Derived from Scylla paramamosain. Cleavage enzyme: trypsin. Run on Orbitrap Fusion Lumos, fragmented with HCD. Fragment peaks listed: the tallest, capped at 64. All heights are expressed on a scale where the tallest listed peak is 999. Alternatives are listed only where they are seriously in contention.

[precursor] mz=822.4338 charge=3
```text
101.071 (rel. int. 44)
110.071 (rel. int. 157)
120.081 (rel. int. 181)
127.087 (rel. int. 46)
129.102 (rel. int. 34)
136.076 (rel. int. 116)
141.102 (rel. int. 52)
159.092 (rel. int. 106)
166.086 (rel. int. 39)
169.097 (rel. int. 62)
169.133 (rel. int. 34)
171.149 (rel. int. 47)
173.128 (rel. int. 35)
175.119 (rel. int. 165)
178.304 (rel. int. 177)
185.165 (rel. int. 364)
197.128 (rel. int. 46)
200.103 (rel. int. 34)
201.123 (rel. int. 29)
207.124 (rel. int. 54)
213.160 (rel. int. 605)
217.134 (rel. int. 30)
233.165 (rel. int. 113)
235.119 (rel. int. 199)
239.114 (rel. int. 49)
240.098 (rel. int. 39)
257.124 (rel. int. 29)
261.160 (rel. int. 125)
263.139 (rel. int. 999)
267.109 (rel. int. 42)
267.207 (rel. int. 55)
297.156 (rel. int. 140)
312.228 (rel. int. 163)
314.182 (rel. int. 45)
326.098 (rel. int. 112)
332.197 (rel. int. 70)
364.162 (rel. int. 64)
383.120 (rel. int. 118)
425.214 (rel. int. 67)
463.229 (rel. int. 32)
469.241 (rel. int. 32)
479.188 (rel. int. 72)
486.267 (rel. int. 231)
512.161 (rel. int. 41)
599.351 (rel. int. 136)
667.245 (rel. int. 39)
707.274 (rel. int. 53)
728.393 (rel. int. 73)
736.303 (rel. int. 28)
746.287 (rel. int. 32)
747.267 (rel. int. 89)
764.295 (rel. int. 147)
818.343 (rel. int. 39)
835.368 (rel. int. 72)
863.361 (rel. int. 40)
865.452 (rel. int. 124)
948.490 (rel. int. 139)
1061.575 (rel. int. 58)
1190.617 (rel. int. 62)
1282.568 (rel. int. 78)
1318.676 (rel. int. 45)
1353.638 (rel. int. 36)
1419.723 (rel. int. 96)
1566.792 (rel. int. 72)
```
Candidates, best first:
* VLVVPAQQFTQEIM[Oxidation]HELPVDR (0.85)
PTMs: oxidation on M14
Calculated mass: 2464.2784 Da
Mass error: +0.5 ppm
Explained intensity: 44%
Protein match: Laminin subunit alpha (O3P69_010835, A0AAW0TGI6)
Protein positions: 1323-1343
Precursor neutral mass: 2464.280 Da
Peptide ends: one end was not made by the enzyme
Order not fixed by the main ion series: V1-L2, V4-M14, P18-D20
Peaks accounted for: 175.119 -> y1 +R, 486.267 -> y4 +PVD, 599.351 -> y5 +L, 728.393 -> y6 +E, 865.452 -> y7 +H, 213.160 -> b2 +VL, 312.228 -> b3 +V, 469.241 -> y4-17, 948.490 -> y8-64, 1061.575 -> y9-64, 1190.617 -> y10-64, 1318.676 -> y11-64, 1419.723 -> y12-64, 1566.792 -> y13-64, 185.165 -> a2, 297.156 -> internal-PAQ, 425.214 -> internal-PAQQ, 101.071 -> Imm-Q, 110.071 -> Imm-H, 120.081 -> Imm-F